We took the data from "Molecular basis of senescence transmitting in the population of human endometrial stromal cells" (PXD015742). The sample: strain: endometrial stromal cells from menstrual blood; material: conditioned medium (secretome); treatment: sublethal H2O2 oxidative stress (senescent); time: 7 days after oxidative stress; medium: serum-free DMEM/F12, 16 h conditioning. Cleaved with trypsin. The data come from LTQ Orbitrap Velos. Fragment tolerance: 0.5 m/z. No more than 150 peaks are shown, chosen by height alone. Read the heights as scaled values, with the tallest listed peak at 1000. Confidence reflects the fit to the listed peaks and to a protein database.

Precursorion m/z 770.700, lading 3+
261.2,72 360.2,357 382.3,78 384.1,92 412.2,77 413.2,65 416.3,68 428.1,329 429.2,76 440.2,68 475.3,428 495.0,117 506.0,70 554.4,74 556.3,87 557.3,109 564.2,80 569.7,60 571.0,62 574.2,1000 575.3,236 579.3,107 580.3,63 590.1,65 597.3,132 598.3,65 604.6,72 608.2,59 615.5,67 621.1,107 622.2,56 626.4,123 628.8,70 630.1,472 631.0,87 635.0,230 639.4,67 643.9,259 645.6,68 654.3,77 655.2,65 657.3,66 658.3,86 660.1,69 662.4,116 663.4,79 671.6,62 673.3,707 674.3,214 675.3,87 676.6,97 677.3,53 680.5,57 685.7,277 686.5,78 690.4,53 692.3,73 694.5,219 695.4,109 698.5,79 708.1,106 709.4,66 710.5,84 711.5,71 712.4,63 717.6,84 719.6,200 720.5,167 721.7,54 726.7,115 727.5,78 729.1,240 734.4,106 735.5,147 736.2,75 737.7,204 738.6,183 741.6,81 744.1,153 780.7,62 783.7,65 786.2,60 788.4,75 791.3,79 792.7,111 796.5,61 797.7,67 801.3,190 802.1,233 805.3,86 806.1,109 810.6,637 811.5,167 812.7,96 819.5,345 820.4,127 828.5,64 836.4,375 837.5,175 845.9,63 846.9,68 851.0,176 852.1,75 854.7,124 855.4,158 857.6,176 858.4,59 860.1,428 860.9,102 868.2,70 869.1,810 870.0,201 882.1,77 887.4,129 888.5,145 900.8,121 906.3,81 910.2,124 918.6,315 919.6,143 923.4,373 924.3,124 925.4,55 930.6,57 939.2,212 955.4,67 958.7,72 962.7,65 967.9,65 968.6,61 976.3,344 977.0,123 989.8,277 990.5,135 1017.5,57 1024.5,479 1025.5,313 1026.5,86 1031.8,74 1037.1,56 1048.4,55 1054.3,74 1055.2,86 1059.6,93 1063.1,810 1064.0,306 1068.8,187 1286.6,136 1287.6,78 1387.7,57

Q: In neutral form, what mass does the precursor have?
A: 2309.078 Da, calculated as (m/z − 1.00728) × 3.

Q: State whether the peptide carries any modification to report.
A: Modified: yes (oxidation on M3).

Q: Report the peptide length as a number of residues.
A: 19 residues in total.

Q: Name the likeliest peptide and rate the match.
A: GQM(+15.99)TYLYHYITSYVVDGQR
Match probability: 0.99

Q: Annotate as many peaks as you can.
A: 360.2 = y3; 475.3 = y4; 556.3 = y5-H2O; 557.3 = y5-NH3; 574.2 = y5; 575.3 = y5 iso1; 597.3 = b5; 598.3 = b5 iso1; 626.4 = y15^3; 643.9 = b10^2; 673.3 = y6; 674.3 = y6 iso1; 692.3 = b6-H2O; 694.5 = b11^2; 710.5 = b6 or y12-H2O^2; 719.6 = y12^2; 737.7 = b12^2; 801.3 = y13^2; 810.6 = b13-H2O^2; 819.5 = b13^2; 836.4 = y7; 837.5 = y7 iso1; 855.4 = b7-H2O; 857.6 = y14^2; 860.1 = b14-H2O^2; 869.1 = b14^2; 918.6 = b15^2; 923.4 = y8; 924.3 = y8 iso1; 939.2 = y15^2; 976.3 = b16^2; 989.8 = y16^2; 1024.5 = y9; 1025.5 = y9 iso1; 1059.6 = b18-H2O^2; 1063.1 = y17^2; 1068.8 = b18^2; 1286.6 = b10; 1287.6 = b10 iso1; 1387.7 = b11

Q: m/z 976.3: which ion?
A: What appears at m/z 976.3 is b16^2, namely the first 16 residues (GQMTYLYHYITSYVVD), charge 2+.

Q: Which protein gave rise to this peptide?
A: Pregnancy-specific beta-1-glycoprotein 4 (PSG4, Q00888), residues 70 to 88.

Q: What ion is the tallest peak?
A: That's y5 at m/z 574.2, in other words the last 5 residues (VDGQR), charge 1+.